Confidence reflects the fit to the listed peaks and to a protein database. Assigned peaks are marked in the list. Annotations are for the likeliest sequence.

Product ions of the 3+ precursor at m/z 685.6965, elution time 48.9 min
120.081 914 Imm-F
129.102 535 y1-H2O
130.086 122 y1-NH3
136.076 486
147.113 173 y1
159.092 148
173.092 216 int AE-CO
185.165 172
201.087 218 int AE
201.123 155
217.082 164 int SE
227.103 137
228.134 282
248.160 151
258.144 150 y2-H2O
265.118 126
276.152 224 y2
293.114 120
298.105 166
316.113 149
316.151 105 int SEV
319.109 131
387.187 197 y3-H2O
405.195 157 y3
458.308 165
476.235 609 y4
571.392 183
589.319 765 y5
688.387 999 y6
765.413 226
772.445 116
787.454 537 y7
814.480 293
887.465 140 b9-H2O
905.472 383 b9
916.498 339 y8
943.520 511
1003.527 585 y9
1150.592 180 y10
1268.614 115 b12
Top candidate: FKETLGTGAFSEVVLAEEK
P(correct): 90%
Other candidates: nothing close
Calculated mass: 2054.0572 Da
Protein match: Calcium/calmodulin-dependent protein kinase type 1D (CAMK1D, Q8IU85)
Residues: 25-43
Species: Homo sapiens
Residues the ladder does not order: F1-A9

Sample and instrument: The sample derives from Homo sapiens. Fragmentation = HCD.